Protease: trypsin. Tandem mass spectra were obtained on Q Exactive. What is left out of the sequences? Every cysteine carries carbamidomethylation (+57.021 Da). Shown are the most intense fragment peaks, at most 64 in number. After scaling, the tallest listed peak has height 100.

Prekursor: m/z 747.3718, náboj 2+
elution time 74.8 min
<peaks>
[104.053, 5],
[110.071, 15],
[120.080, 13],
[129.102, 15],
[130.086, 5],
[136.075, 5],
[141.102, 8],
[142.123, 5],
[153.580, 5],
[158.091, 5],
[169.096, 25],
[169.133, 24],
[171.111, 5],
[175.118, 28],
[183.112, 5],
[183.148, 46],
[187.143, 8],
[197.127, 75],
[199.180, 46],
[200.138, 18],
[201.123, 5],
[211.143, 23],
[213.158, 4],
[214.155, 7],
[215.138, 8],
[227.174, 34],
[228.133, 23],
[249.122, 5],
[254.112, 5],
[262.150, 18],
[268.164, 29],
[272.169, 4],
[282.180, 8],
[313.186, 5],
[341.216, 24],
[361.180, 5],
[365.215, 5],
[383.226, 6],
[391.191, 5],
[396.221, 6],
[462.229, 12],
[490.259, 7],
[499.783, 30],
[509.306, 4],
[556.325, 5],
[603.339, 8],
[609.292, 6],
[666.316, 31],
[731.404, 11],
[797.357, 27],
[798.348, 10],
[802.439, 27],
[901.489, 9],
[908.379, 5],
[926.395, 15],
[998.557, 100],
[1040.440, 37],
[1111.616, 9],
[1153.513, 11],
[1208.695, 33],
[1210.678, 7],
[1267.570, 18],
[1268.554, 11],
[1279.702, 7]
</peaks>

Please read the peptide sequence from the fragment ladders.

Precursor: m/z 747.3718; charge: 2+; neutral mass: 1492.729 Da.

y fragments, read from the C-terminus, starting with one water and one proton (19.018):
y1 175.118: +156.100 = R
y 361.180: +186.062 = a gap that fits W, or A + D, or E + G (order open)
y 462.229: +101.049 = T
y 609.292: +147.063 = F
y 666.316: +57.024 = G
y 797.357: +131.041 = M
y 926.395: +129.038 = E
y 1040.440: +114.045 = N
y 1153.513: +113.073 = L/I
y 1267.570: +114.057 = N
Remaining mass between the last y ion and MH+: 226.17 = tentatively L/I + L/I

b series, reading in from the N-terminus, initial value a proton (1.007):
b2 227.174: +226.167 = tentatively L/I + L/I
b3 341.216: +114.042 = N

These singly charged ions give only part of the sequence: (226.167 Da)NLNEMGFT(186.062 Da)R. L = Leu or Ile.

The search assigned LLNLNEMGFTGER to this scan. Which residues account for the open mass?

226.167: LL, 226.168 by calculation
186.062: GE, 186.064 by calculation
The whole peptide comes to 1492.734 Da, against 1492.729 measured.

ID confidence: near certain
Explained peaks:
175.118	y1
361.180	y3
462.229	y4
609.292	y5
666.316	y6
797.357	y7
926.395	y8
1040.440	y9
1153.513	y10
1267.570	y11
227.174	b2
341.216	b3
158.091	y1-NH3
908.379	y8-H2O
199.180	a2
104.053	immonium M
120.080	immonium F
Probable co-eluting peptide: ITAPLPVAQLVESR, charge 2, m/z 747.44; its peaks: b2 215.138, y2 262.150, b4 383.226, y3 391.191, y4 490.259, y5 603.339, y6 731.404, y7 802.439, y9 998.557, y11 1208.695